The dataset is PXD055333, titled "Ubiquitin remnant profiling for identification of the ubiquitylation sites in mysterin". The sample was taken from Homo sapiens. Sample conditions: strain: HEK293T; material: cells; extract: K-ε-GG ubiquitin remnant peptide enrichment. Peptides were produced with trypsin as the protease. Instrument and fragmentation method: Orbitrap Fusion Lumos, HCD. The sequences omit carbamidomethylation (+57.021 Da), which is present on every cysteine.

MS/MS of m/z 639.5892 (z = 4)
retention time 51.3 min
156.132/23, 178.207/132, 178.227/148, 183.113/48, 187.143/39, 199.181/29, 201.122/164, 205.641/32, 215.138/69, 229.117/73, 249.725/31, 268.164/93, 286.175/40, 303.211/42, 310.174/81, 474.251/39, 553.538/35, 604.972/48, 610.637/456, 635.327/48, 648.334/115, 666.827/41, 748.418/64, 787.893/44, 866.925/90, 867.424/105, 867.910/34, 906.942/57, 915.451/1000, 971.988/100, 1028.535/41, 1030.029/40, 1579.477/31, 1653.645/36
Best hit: EVVATLLPSAK[+114.0429]EQQKEEEEKR (85%); else anything else (15%)
Modified residues: a diglycine remnant of ubiquitin on K11
Elemental formula: C108H183N31O40
Calculated mass: 2554.3239 Da
Intensity explained: 79%
Backbone bonds with an ion: 9 of 20
Species: Homo sapiens
Precursor neutral mass: 2554.328 Da
Stretches of unproven order: E1-V2, V3-T5, S9-A10, E12-Q14, K15-E19, K20-R21
Fragment annotation: 187.143 -> int TL-28; 201.122 -> a2; 215.138 -> int TL; 229.117 -> b2; 268.164 -> int ATL-18; 286.175 -> int ATL; 303.211 -> y2; 310.174 -> b3-18; 474.251 -> y7^2+; 610.637 -> y14^3+; 635.327 -> precursor-17^4+; 648.334 -> y15^3+; 666.827 -> y10^2+; 787.893 -> y11^2+; 866.925 -> y13^2+; 867.424 -> y13^2+ isotope; 906.942 -> y14-17^2+; 915.451 -> y14^2+; 971.988 -> y15^2+; 1028.535 -> y16^2+